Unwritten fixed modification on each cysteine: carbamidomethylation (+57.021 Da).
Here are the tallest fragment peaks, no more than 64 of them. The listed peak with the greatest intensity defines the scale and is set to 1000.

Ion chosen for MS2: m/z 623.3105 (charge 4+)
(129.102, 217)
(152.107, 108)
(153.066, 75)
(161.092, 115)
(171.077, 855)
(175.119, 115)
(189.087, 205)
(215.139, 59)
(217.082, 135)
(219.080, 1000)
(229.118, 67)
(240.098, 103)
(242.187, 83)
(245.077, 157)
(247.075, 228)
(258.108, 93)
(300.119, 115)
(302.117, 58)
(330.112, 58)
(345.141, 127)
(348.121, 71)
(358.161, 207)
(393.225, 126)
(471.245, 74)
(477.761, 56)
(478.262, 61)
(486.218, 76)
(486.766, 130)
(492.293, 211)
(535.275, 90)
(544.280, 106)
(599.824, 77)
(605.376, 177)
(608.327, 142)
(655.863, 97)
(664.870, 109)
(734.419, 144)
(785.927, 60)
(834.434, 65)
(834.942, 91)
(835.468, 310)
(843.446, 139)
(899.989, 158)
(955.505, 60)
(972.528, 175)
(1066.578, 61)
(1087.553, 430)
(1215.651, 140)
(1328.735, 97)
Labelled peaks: y1 +R = 175.119 | y3 +FA = 393.225 | y4 +V = 492.293 | y5 +I = 605.376 | y6 +E = 734.419 | y7 +T = 835.468 | y8 +H = 972.528 | y8 2+ = 486.766 | y9 +N(+0.98) = 1087.553 | y9 2+ = 544.280 | y10 +K = 1215.651 | y10 2+ = 608.327 | y11 +L = 1328.735 | y11 2+ = 664.870 | y13 2+ +EI = 785.927 | y14 2+ +D = 843.446 | y15 2+ +L = 899.989 | b2 +DM = 247.075 | b3 +T = 348.121 | y8-NH3 = 955.505 | y8-H2O 2+ = 477.761 | y9-H2O 2+ = 535.275 | y11-H2O 2+ = 655.863 | y14-H2O 2+ = 834.434 | b3-H2O = 330.112 | a2 = 219.080 | TS-CO internal = 161.092 | TS-H2O internal = 171.077 | TS internal = 189.087 | SE internal = 217.082 | LD internal = 229.118 | EQ-H2O internal = 240.098 | LK internal = 242.187 | DE internal = 245.077 | EQ internal = 258.108 | SEQ internal = 345.141 | LDE internal = 358.161 | LDEI internal = 471.245 | EQLD internal = 486.218 | y8-H2O 2+ iso1 = 478.262 | y14-H2O 2+ iso1 = 834.942
Best candidate: DMTSEQLDEILKN(+0.98)HTEIVFAR (almost certain, 99%)
Formula: C107H172N28O38S; Matched intensity: 90%; Organism: Homo sapiens; Order not fixed by the main ion series: D1-M2, S4-Q6, E9-I10, F19-A20

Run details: The biological material was derived from Homo sapiens. Experimental condition: clinical group: histologically normal; time: adult; material: spinal cord; extract: basic reversed-phase peptide fractionation; method: basic reversed-phase fractionation, LTQ Orbitrap Elite; fraction: 11. Digestion: trypsin. Fragmentation type: HCD.